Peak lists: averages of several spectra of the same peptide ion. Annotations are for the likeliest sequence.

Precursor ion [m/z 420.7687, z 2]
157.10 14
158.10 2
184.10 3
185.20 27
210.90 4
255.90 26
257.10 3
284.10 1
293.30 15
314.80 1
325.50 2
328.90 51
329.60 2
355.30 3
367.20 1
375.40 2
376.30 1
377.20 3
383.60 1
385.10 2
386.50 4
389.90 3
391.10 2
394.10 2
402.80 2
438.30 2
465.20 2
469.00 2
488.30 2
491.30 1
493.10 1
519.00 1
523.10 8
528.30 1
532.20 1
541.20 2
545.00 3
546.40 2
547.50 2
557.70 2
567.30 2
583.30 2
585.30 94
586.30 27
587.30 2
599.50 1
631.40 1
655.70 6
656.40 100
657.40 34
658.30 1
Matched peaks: a2+ or y1-H2O+ at 157.10 | b2+ at 185.20 | y5++ at 293.30 | y6++ at 328.90 | y3+ at 375.40 | y4+ at 488.30 | y5+ at 585.30 | y5+ iso1 at 586.30 | y6+ at 656.40 | y6+ iso1 at 657.40
Top candidate: AIAPLTVR (99%)
Modified residues: none; Molecular formula: C38H69N11O10; Calculated monoisotopic mass: 839.5229 Da; Share of listed intensity explained: 76%; Cleavages seen: 4 of 7

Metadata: Sampled organism(s): Escherichia coli. The fragmentation method was CID. Fragment tolerance: 0.5 m/z.